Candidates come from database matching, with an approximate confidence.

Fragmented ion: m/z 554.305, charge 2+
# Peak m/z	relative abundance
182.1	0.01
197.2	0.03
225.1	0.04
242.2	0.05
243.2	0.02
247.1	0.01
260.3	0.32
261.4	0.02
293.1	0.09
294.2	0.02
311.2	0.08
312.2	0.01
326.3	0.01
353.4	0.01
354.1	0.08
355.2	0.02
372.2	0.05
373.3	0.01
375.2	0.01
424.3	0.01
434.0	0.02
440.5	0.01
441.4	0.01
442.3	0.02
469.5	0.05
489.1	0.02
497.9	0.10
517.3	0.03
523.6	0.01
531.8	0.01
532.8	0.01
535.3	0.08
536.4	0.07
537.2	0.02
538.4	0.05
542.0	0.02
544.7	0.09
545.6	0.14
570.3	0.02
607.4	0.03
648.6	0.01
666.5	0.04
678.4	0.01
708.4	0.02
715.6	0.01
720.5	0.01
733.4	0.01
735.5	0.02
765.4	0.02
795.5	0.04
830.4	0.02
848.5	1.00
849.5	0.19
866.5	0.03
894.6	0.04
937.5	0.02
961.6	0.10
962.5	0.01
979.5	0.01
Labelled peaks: 260.3 [y2 +IK], 538.4 [y4 +YD], 666.5 [y5 +K], 795.5 [y6 +E], 866.5 [y7 +A], 469.5 [y8^2+ +A], 497.9 [y9^2+ +G], 848.5 [b8], 961.6 [b9 +I], 225.1 [b3-17], 830.4 [b8-18], 545.6 [p-18^2+], 962.5 [b9 isotope]
Sequences that fit:
1) LGAAEKYDIK - 99%
Modified residues: none
Formula: C50H82N12O16
Calculated monoisotopic mass: 1106.5972 Da
Explained intensity: 58%
Bonds covered: 8 of 9
Protein: Small ribosomal subunit protein uS9 (rpsI, Q8A0Z5)
Location: 53-62
Measured neutral mass: 1106.595 Da
Residues whose order the peaks leave open: Y7-D8

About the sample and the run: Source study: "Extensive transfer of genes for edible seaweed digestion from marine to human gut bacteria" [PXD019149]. Origin (species): Bacteroides thetaiotaomicron. Sample conditions: strain: 3731. Proteolytic enzyme: trypsin. The mass spectrometer used was LTQ Orbitrap Classic, with CID as the fragmentation method. Fragments were measured at unit resolution, so match them within 0.5 m/z.